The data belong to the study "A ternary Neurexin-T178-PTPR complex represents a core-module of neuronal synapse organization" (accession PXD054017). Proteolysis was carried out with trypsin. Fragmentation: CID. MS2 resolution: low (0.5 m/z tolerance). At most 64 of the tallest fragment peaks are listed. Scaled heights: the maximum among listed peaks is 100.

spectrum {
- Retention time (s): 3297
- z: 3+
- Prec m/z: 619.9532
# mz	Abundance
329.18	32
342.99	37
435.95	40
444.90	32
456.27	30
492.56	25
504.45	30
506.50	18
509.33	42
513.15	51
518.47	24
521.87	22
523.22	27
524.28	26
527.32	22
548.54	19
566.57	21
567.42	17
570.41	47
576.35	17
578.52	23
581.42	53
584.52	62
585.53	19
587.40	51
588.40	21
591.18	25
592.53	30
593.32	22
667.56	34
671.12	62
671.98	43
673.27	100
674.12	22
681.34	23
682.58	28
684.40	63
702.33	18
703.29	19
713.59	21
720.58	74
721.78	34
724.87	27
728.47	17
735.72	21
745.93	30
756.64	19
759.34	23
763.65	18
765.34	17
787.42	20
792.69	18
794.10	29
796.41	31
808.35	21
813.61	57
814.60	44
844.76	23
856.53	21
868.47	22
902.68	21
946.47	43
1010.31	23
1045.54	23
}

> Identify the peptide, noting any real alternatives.
* HSWIC[Carbamidomethyl]FDVENGPSPGR: 99%

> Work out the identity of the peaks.
329.18	y3
342.99	b5++ or y7++
523.22	b8++
570.41	y6
673.27	b11++
684.40	y7 or b5
765.34	b13++
946.47	b7
1045.54	b8